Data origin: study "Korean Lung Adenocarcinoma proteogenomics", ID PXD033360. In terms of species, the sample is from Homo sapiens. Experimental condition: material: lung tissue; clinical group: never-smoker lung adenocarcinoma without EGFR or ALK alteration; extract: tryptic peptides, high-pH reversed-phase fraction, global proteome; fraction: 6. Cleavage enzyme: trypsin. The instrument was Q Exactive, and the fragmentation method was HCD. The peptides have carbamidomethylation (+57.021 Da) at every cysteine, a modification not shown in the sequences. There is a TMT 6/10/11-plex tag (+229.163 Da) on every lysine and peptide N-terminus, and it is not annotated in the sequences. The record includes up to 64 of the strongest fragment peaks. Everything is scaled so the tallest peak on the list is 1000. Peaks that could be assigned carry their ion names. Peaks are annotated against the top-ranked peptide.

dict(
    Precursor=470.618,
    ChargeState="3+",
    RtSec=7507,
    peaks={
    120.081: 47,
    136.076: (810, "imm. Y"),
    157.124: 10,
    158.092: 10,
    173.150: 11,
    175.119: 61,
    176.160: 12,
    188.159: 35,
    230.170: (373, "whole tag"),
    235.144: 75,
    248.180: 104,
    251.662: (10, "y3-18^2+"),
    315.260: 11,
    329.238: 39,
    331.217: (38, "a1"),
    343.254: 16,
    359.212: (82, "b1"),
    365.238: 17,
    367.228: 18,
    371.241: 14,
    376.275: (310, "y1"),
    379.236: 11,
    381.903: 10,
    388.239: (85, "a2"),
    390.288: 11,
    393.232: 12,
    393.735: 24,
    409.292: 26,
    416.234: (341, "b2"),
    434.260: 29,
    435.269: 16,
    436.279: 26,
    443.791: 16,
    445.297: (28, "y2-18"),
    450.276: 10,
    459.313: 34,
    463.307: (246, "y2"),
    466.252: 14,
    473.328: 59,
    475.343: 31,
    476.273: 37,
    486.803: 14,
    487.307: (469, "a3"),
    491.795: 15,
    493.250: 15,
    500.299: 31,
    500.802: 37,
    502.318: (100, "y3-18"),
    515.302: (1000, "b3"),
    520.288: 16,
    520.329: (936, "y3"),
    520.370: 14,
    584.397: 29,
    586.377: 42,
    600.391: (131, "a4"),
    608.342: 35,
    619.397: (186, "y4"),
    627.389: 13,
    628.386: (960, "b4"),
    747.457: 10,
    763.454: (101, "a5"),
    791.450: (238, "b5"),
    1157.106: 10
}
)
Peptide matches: {"EGVLYVGSK": 0.99}
Modifications: only the fixed ones
Matched intensity: 85%
Measured neutral mass: 1408.832 Da
Residues whose order the peaks leave open: none